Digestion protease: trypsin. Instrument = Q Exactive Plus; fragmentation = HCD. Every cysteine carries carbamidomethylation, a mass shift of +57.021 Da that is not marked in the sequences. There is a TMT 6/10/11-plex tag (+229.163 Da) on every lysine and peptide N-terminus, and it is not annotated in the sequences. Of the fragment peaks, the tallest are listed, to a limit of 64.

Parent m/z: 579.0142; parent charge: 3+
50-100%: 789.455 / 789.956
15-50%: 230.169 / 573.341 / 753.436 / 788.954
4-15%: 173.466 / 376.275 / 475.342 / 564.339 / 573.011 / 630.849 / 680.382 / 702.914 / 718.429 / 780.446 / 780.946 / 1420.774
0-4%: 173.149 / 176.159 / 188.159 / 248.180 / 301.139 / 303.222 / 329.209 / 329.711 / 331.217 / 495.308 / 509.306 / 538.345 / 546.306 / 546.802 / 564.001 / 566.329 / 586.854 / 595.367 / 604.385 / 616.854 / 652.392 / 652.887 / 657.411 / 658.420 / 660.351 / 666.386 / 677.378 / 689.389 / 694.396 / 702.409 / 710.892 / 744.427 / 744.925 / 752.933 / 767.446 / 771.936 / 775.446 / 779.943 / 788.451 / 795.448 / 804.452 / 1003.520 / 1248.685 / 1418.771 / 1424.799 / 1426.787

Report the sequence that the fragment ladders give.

Neutral mass 1734.021 Da (precursor m/z 579.0142, 3+).

The y series is read from the C-terminus and starts from water plus a proton (19.018):
y1 376.275: +357.257 = K(+229.16)
y2 475.342: +99.067 = V
y3 604.385: +129.043 = E
y4 718.429: +114.044 = N
Intact peptide (MH+) less the final y ion: 1016.60 = an open gap

b ladder, starting at 1.007 for a proton, read from the N-terminus:
b1 331.217: +330.210 = T with the terminal +229.16
b3 546.306: +215.089 = maybe N + T, or Q + S; order not shown
b4 660.351: +114.045 = N

Joining the ladders at b 660.351 and y 718.429: 357.26 = K(+229.16)

The steps fix T[215.089 Da]NKNEVK, where a mass stands for residues that they leave open.

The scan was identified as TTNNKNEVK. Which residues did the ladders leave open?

TN accounts for the 215.089 gap (calc. 215.091).
Total: 1734.024 Da calculated, 1734.021 Da from the precursor.

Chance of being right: 0.99
Peak identities: 230.17 cleaved tag; 303.22 a1; 331.22 b1; 376.28 y1; 475.34 y2; 509.31 b5 2+; 538.35 y5 2+; 546.31 b3; 566.33 b6 2+; 573.01 p-H2O 3+; 573.34 p-NH3 3+; 586.85 y6-NH3 2+; 595.37 y6 2+; 604.39 y3; 630.85 b7 2+; 652.39 y7 2+; 660.35 b4; 680.38 b8 2+; 694.40 y8-NH3 2+; 702.91 y8 2+; 718.43 y4